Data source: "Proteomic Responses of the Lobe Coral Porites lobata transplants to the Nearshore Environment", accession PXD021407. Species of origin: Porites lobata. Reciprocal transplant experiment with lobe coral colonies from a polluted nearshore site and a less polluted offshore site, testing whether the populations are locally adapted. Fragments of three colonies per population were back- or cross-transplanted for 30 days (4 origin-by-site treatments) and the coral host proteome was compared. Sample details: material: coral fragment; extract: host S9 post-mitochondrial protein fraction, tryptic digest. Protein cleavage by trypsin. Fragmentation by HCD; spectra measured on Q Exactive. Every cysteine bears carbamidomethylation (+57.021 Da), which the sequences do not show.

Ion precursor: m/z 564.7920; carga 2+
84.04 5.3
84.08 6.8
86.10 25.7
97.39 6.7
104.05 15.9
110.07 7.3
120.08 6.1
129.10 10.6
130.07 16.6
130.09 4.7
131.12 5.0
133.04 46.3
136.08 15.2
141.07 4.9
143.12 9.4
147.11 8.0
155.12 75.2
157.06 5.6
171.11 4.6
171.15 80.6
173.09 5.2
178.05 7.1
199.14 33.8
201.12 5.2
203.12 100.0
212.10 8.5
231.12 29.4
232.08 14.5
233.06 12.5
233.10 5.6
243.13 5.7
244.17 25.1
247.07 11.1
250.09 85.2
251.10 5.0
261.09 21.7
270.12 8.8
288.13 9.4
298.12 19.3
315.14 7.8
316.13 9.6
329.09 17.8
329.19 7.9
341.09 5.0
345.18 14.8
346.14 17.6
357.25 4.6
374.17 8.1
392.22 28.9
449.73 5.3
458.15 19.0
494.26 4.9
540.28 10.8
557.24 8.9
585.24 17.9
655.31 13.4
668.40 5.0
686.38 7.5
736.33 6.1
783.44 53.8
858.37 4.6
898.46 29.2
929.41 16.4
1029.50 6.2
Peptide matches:
1) VMDPNTNLPK	0.99
Calculated mass: 1127.5645 Da
Precursor mass error: +4.4 ppm
Share of listed intensity explained: 36%
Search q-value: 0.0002
Protein: Drebrin-like protein (PLOB_00031842, A0ABN8NYH6)
Protein positions: 80-89
Taxon: Porites lobata
Neutral mass: 1127.569 Da
Fragment matches:
84.08  immonium K-NH3
86.10  immonium L/I
104.05  immonium M
129.10  y1-H2O
130.09  y1-NH3
147.11  y1
203.12  a2
231.12  b2
244.17  y2
346.14  b3
357.25  y3
392.22  y7^2
449.73  y8^2
540.28  int. PNTNL
557.24  b5
686.38  y6
783.44  y7
898.46  y8
1029.50  y9